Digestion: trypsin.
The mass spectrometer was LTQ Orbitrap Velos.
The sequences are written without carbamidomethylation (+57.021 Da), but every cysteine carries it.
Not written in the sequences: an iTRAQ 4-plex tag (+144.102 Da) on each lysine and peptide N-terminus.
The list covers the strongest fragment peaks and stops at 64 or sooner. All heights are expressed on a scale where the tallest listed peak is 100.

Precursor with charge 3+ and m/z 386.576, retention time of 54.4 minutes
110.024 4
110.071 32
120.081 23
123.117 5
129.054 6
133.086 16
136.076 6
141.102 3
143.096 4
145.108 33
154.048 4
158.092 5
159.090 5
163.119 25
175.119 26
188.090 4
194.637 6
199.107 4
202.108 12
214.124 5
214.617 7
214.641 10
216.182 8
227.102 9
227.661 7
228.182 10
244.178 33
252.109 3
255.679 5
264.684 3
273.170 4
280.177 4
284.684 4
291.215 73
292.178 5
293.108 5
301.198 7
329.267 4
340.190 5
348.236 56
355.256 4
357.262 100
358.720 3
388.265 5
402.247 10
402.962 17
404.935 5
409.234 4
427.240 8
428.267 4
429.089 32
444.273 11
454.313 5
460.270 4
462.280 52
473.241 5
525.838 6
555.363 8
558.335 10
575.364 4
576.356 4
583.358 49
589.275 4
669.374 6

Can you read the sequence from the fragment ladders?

The neutral mass is 1156.706 Da for the 3+ precursor at m/z 386.576.

Beginning at water plus a proton (19.018), read the y ions from the C-terminus:
y1 291.215: +272.197 = K(+144.10)
y2 348.236: +57.021 = G
y3 462.280: +114.044 = N
y4 575.364: +113.084 = L/I
Difference between MH+ and the last y ion: 582.35 = a stretch of undetermined residues

b-ion series, N-terminus onward, starting at 1.007 (a proton):
b1 244.178: +243.171 = V with the terminal +144.10
b2 357.262: +113.084 = L/I
b3 454.313: +97.051 = P
b4 583.358: +129.045 = E

For the matched peptide, VIPELNGK, the calculated mass is 1156.706 Da. The masses do not tell L from I, so that choice is not read from the ladders.

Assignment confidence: firm, 99%
Assignments:
ion	m/z
tag ion	145.108
int(PE-CO)	199.107
a1	216.182
int(PE)	227.102
b1	244.178
y1	291.215
a2	329.267
int(IPE)	340.190
y2	348.236
b2	357.262
y3-H2O	444.273
b3	454.313
y3	462.280
a4	555.363
y4-NH3	558.335
y4	575.364
b4	583.358